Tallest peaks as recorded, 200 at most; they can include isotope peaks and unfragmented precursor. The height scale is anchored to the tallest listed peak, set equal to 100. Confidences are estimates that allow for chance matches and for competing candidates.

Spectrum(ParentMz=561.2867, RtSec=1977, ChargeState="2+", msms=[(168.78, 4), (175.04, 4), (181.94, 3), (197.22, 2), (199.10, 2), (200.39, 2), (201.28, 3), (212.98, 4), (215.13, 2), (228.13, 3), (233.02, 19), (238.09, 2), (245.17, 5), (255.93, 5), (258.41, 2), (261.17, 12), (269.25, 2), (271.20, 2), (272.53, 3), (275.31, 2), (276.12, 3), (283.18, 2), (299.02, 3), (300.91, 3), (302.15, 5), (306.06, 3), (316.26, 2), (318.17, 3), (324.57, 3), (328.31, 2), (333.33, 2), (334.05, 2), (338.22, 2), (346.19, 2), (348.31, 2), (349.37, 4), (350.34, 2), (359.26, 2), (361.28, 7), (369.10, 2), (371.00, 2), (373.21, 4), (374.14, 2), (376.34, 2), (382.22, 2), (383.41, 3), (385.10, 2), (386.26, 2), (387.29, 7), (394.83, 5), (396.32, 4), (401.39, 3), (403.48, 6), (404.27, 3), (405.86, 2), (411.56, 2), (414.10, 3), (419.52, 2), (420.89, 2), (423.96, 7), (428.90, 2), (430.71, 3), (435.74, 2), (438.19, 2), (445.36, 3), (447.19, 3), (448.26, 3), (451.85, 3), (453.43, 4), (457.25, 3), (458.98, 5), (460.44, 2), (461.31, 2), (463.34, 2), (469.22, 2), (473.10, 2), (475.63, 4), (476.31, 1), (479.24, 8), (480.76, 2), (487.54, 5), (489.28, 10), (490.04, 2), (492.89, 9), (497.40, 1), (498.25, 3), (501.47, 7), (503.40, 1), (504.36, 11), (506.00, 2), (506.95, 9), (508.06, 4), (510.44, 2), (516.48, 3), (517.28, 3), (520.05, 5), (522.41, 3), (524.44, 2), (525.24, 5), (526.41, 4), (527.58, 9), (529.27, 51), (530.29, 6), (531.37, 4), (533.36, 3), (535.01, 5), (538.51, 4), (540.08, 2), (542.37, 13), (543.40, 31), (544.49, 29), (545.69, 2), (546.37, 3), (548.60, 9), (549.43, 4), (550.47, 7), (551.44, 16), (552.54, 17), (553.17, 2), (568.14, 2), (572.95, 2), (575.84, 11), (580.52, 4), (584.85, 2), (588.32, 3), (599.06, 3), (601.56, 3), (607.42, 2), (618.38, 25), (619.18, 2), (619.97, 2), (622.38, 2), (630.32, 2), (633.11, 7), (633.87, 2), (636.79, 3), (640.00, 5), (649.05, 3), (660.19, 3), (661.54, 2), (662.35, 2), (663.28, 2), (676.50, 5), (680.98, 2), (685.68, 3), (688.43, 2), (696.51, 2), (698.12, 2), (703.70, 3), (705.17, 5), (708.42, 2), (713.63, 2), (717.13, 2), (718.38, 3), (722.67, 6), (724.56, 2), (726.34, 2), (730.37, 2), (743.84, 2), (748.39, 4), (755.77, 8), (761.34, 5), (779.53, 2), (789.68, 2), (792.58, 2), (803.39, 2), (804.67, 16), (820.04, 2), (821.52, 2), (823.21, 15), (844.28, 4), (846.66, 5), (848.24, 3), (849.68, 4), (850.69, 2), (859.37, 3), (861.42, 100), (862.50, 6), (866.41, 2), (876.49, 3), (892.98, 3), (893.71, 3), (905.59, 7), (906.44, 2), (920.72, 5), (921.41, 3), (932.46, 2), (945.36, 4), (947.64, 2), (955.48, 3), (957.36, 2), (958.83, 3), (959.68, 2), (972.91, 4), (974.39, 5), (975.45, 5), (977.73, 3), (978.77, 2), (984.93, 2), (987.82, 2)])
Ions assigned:
mz,ion
361.28,y_3+
489.28,y_4+
618.38,y_5+
804.67,y_6+
861.42,y_7+
261.17,b_2+
318.17,b_3+
504.36,b_4+
761.34,b_6+
233.02,a_2+
552.54,precursor-H2O++
619.18,y_5+ iso1
Sequence: M[Oxidation]LGWEQTLK (high, 99%)
Modifications: oxidation on M1 | Formula: C50H80N12O15S | Mass error: +0.1 ppm | Matched intensity: 24% | Observed mass: 1120.559 Da

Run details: Proteolytic enzyme: trypsin. The data were collected using CID fragmentation. Fragment m/z values are accurate only to about 0.5.